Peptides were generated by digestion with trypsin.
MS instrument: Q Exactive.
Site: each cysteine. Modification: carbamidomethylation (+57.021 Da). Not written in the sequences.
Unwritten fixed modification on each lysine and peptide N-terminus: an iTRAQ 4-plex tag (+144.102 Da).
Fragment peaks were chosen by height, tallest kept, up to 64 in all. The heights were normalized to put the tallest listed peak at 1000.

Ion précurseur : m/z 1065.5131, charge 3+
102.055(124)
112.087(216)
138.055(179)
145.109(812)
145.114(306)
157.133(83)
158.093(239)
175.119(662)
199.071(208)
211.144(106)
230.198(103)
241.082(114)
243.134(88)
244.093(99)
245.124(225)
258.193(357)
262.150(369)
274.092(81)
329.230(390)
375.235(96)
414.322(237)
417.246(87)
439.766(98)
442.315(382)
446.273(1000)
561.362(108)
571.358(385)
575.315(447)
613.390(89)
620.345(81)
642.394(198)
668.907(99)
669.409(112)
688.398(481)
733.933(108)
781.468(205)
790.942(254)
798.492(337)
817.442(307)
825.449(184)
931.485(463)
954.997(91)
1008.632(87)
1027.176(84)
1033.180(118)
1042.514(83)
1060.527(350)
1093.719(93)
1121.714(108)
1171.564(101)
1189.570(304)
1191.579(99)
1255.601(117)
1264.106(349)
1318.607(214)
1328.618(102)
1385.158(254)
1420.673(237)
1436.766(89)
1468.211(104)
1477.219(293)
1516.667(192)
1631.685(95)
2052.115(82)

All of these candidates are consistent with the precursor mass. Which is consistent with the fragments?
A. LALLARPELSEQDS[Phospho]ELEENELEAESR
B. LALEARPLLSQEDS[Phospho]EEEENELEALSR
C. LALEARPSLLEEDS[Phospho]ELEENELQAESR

Selected: B, LALEARPLLSQEDS[Phospho]EEEENELEALSR. Totals of matched b and y ions: 11 for A, 22 for B and 11 for C.

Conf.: 0.99
Ions assigned:
y4	446.273
whole tag	145.109
y1	175.119
y6	688.398
y8	931.485
y5	575.315
b2	329.230
b4	571.358
b3	442.315
y2	262.150
b1	258.193
y9	1060.527
b6	798.492
y7	817.442
y10	1189.570
b13++	790.942
y1-NH3	158.093
a3	414.322
y2-NH3	245.124
immonium R-NH3	112.087
y11	1318.607
b6-NH3	781.468
b5	642.394
y13-H3PO4	1516.667
b14-H3PO4++	825.449
immonium E	102.055
b11++ iso1	669.409
b9	1121.714
b9++	561.362
internal-PL	211.144
a1	230.198
y10-H2O	1171.564
b11++	668.907
internal-EN	244.093
b7-NH3++	439.766
y3	375.235
a9	1093.719
internal-LE	243.134
b8	1008.632
y9-H2O	1042.514